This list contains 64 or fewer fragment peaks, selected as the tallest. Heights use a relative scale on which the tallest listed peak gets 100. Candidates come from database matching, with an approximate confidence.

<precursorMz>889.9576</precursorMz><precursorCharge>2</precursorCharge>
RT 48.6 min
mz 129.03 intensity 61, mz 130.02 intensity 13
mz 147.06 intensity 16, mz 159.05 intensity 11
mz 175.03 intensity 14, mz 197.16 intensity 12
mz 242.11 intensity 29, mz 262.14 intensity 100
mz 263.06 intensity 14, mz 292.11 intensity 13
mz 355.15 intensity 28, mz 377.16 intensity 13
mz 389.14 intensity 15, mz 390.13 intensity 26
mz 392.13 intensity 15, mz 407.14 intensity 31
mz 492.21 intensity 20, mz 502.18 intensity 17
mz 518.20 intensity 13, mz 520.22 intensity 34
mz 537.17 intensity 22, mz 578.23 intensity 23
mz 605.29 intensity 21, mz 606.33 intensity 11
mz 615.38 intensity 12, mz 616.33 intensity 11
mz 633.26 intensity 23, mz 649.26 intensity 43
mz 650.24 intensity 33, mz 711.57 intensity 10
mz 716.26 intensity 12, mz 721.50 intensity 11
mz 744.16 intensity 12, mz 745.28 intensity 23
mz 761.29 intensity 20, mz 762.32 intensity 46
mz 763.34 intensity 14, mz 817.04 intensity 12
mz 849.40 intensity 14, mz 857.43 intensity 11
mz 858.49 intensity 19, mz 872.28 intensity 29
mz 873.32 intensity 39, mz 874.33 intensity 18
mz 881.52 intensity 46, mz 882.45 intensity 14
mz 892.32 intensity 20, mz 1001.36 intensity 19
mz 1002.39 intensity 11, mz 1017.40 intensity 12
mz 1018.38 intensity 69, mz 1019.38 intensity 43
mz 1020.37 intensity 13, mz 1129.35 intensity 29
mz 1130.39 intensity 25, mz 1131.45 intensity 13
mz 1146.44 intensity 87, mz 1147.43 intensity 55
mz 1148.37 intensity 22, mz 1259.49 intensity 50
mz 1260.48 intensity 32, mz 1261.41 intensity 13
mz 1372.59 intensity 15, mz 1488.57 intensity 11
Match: KYDILQQQLANSDSR - 0.99
Monoisotopic mass: 1777.8959 Da | Error: +2.7 ppm | Matched intensity: 61% | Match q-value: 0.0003
Labelled peaks: y1 at 175.03, y2 at 262.14, b2 at 292.11, y3 at 377.16, b3-H2O at 389.14, b3-NH3 at 390.13, b3 at 407.14, a4 at 492.21, b4-H2O at 502.18, b4 at 520.22, y5 at 578.23, a5 at 605.29, b5-H2O at 615.38, b5 at 633.26, y6 at 649.26, y7-NH3 at 745.28, b6 at 761.29, y7 at 762.32, y7 13C at 763.34, y14-H2O++ at 817.04, y8-NH3 at 873.32, y8-NH3 13C at 874.33, y9-NH3 at 1001.36, y9-NH3 13C at 1002.39, b8 at 1017.40, y9 at 1018.38, y9 13C at 1019.38, y10 at 1146.44, y10 13C at 1147.43, y11 at 1259.49, y11 13C at 1260.48, y12 at 1372.59

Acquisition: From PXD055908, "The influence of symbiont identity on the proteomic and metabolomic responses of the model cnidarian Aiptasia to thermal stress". Sample species: Exaiptasia diaphana. Recorded for this sample: material: host tissue fraction (symbionts removed). Enzymatic digestion was performed using trypsin. MS/MS on Orbitrap Fusion Lumos, fragmentation by HCD. Fragment m/z values are accurate only to about 0.5.